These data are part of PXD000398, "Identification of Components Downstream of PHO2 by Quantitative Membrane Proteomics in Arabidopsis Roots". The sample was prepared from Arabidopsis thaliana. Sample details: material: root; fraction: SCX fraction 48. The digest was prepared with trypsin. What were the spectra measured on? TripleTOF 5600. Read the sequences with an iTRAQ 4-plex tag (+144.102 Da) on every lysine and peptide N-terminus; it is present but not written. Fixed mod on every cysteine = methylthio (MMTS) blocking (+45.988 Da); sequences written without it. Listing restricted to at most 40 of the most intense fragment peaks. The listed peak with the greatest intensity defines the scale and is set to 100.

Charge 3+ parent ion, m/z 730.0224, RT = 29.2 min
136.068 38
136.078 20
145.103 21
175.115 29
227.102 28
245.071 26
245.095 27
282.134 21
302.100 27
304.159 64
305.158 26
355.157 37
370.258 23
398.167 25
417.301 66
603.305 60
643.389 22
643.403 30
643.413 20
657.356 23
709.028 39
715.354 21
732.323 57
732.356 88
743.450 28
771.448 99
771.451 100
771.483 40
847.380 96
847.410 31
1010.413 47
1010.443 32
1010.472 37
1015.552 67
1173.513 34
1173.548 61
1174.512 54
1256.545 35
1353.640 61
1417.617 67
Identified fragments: 304.159 y2 +ER, 603.305 y5 +GLE, 732.356 y6 +E, 847.380 y7 +D, 1010.443 y8 +Y, 1173.513 y9 +Y, 1417.617 y11 +PM[Oxidation], 417.301 b1 +K, 643.403 b3 +PE, 771.451 b4 +Q, 1015.552 b6 +PM[Oxidation], 1256.545 y10-CH4SO, 227.102 int(PE), 245.095 int(PM[Oxidation]), 302.100 int(DEG), 136.078 Y immonium
Proposed sequence: KPEQPM[Oxidation]YYDEGLEER (99%)
PTMs: oxidation on M6
Formula: C90[13C]6H146N22[15N]2O32S
Mass error: +2.6 ppm
Matched intensity: 49%
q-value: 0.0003
Observed mass: 2187.045 Da